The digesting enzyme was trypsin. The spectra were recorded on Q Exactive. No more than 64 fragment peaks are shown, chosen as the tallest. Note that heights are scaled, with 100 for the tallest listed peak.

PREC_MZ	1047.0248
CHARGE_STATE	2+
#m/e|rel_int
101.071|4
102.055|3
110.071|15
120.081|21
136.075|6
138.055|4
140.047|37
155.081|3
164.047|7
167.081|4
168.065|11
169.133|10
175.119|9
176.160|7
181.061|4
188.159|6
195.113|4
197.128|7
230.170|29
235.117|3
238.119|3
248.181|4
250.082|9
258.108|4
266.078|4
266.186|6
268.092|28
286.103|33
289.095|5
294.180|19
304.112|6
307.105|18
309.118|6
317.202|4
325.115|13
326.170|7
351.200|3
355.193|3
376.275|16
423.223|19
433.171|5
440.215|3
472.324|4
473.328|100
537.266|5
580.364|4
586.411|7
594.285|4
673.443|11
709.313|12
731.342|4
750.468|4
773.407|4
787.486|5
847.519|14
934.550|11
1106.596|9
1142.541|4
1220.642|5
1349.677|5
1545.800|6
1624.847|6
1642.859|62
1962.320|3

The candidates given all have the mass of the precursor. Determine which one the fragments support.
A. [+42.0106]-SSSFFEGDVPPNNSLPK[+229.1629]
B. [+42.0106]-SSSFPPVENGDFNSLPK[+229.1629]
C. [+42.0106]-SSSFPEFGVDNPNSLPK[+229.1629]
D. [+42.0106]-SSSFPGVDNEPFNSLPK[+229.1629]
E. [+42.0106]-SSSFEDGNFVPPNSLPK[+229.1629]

[+42.0106]-SSSFPPVENGDFNSLPK[+229.1629], option B.

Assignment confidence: very strong, 99%
Annotation:
- a(1), 102.055
- imm(F), 120.081
- internal PV-CO, 169.133
- internal PP, 195.113
- internal PV, 197.128
- intact tag, 230.170
- b(3)-H2O, 286.103
- internal PPV, 294.180
- b(3), 304.112
- internal PVE, 326.170
- y(1), 376.275
- internal PPVE, 423.223
- b(4)-H2O, 433.171
- internal PVEN, 440.215
- y(2), 473.328
- internal PPVEN, 537.266
- y(3), 586.411
- internal PPVENG, 594.285
- y(4), 673.443
- y(12)++, 773.407
- y(5), 787.486
- y(6), 934.550
- y(8), 1106.596
- y(9), 1220.642
- y(10), 1349.677
- y(12), 1545.800
- y(13)-H2O, 1624.847
- y(13), 1642.859